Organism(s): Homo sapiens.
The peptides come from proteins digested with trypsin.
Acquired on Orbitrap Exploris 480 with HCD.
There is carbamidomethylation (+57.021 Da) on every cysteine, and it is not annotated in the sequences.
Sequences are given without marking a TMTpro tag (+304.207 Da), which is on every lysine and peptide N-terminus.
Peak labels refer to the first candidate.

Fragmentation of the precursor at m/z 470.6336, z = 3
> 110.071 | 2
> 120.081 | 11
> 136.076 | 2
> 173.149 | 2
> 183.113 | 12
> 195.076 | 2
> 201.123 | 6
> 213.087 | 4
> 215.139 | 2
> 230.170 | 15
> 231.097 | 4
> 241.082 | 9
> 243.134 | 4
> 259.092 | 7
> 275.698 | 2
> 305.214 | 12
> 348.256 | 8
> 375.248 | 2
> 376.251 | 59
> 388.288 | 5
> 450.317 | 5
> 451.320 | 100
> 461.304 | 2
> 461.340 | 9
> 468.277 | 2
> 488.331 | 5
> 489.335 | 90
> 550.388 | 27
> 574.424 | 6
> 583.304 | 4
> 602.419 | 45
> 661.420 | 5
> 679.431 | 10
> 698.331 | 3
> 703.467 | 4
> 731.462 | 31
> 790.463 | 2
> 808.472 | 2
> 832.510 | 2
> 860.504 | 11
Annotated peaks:
451.320	y_1
550.388	y_2
275.698	y_2^2
679.431	y_3
808.472	y_4
376.251	b_1
489.335	b_2
602.419	b_3
731.462	b_4
860.504	b_5
661.420	y_3-18
790.463	y_4-18
348.256	a_1
461.340	a_2
574.424	a_3
703.467	a_4
832.510	a_5
215.139	LE-28 internal
231.097	EE-28 internal
241.082	EE-18 internal
243.134	LE internal
259.092	EE internal
305.214	tag ion
Shortlist:
  ALLEEVK 99%
Formula: C52[13C]14H114N10[15N]4O18; Theoretical neutral mass: 1408.8787 Da; Mass error: +0.2 ppm; Cleavages seen: 6 of 6; Protein match: KIF-binding protein (KIFBP, Q96EK5); Measured neutral mass: 1408.879 Da; Order not fixed by the main ion series: none